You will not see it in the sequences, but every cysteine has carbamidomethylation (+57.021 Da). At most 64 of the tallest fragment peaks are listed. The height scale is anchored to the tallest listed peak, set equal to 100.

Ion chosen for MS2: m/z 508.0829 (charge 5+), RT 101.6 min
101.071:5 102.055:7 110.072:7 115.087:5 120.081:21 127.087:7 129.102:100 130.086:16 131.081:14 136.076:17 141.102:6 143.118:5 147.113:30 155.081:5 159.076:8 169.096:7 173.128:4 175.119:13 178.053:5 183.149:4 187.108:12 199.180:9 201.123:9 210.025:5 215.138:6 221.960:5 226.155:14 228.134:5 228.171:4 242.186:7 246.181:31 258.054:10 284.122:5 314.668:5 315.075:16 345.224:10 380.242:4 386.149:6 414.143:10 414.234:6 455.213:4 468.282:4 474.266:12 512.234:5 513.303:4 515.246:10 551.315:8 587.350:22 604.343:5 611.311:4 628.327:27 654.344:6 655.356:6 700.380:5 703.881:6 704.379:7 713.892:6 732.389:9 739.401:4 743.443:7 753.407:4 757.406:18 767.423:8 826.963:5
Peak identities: 129.102 [y1-H2O]; 246.181 [y2]; 147.113 [y1]; 628.327 [b6]; 757.406 [y7]; 130.086 [y1-NH3]; 551.315 [y15^3]; 102.055 [Imm-E]; 242.186 [b2]; 654.344 [internal PKLEGE]; 414.234 [b4]; 141.102 [b3-H2O^2]; 713.892 [y13^2]; 284.122 [internal GPE]; 700.380 [y6]; 314.668 [b6^2]; 513.303 [b5]; 455.213 [internal PELD]; 468.282 [internal PKLE]; 228.171 [y2-H2O]; 739.401 [y7-H2O]
Best match: IKGDVDVSAPKLEGELKGPELDVK
Chance of being right: 90%
Modifications: none
Elemental formula: C112H190N28O38
Calculated mass: 2535.3796 Da
Precursor error: -0.6 ppm
Explained intensity: 46%
Protein: Neuroblast differentiation-associated protein AHNAK (AHNAK, Q09666)
Protein positions: 2326-2349

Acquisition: Organism: Homo sapiens. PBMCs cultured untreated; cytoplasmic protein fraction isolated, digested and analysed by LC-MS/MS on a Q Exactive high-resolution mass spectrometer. The sample: material: peripheral blood mononuclear cells; treatment: untreated control; extract: cytoplasmic proteins; method: LC-MS/MS, Q Exactive. Digest: trypsin. Fragmentation method: HCD.